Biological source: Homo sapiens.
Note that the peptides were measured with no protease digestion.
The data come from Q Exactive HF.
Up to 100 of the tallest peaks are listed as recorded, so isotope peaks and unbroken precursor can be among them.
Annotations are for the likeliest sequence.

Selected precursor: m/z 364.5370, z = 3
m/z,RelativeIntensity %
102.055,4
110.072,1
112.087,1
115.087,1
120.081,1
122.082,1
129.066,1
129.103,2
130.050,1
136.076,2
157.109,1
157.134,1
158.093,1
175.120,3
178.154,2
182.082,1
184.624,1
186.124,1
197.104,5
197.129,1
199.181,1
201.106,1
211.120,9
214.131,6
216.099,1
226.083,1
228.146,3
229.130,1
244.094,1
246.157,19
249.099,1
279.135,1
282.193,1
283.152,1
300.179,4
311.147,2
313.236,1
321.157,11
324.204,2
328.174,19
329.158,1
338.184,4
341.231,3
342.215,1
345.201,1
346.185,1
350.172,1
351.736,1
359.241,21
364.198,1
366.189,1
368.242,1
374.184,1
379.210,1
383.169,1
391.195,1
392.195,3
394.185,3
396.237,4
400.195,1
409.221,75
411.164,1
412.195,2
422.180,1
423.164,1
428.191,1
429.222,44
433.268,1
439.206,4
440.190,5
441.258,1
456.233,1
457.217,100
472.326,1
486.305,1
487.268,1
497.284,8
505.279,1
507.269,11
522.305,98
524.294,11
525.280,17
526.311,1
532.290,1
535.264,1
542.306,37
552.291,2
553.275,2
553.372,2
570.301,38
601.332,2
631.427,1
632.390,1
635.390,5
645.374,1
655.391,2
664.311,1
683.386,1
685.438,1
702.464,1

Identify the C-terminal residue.
Tyrosine, written Y.

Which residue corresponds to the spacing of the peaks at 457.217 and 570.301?
Spacing 113.084 -> leucine or isoleucine (L/I), residue mass 113.084.

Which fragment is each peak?
182.082: y1 +Y | 338.184: y2 +R | 409.221: y3 +A | 522.305: y4 +I | 635.390: y5 +L | 214.131: b2 +GR | 328.174: b3 +N | 457.217: b4 +E | 570.301: b5 +L | 683.386: b6 +I | 321.157: y2-NH3 | 392.195: y3-NH3 | 505.279: y4-NH3 | 197.104: b2-NH3 | 311.147: b3-NH3 | 439.206: b4-H2O | 440.190: b4-NH3 | 552.291: b5-H2O | 553.275: b5-NH3 | 300.179: a3 | 429.222: a4 | 542.306: a5 | 655.391: a6 | 216.099: int NE-CO | 226.083: int NE-H2O | 228.146: int AR | 244.094: int NE | 341.231: int IAR | 400.195: int RNE | 102.055: immonium E | 112.087: immonium R-NH3 | 136.076: immonium Y

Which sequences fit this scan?
GRNELIARY (confident)

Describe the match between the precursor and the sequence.
The expected m/z is 364.5367, making the error +0.8 ppm.

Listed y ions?
y1, y2, y3, y4 and y5.

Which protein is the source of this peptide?
Transcriptional enhancer factor TEF-3 (TEAD4, Q15561), residues 76 to 84; it is shared, with other genes numbering 3.